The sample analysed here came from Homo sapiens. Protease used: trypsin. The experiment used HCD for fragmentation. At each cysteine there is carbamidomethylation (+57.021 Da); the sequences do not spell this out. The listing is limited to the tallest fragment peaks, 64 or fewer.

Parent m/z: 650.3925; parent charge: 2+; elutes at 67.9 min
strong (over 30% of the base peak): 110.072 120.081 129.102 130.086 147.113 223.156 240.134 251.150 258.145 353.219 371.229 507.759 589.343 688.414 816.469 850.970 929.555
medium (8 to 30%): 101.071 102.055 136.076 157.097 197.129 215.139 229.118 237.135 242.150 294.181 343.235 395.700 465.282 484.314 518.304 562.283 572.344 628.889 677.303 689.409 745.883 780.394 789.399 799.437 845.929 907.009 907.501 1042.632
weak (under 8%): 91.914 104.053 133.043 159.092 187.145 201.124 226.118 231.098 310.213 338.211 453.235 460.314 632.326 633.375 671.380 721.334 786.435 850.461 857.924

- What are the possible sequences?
  (+43.01)-LTLLQVASRQK
Confidence in the match: almost certain, 99%

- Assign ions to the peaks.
  101.07 (imm(Q)); 129.10 (a1); 130.09 (y1-NH3); 147.11 (y1); 157.10 (b1); 187.15 (int(TL-CO)); 197.13 (int(TL-H2O)); 215.14 (int(TL)); 240.13 (b2-H2O); 242.15 (int(LQ)); 258.15 (b2); 343.24 (a3); 353.22 (b3-H2O); 371.23 (b3); 465.28 (y8^2+); 484.31 (b4); 518.30 (y4); 572.34 (y10^2+); 589.34 (y5); 671.38 (y6-NH3); 688.41 (y6); 799.44 (y7-NH3); 816.47 (y7); 929.56 (y8); 1042.63 (y9)

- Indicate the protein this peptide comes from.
  Chromosome-associated kinesin KIF4A (KIF4A, O95239), residues 994 to 1004.

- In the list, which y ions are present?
  y1, y4, y5, y6, y7, y8, y9 and y10.

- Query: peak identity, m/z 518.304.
  The ion y4 gives the peak at m/z 518.304; it corresponds to the last 4 residues (SRQK), charge 1+.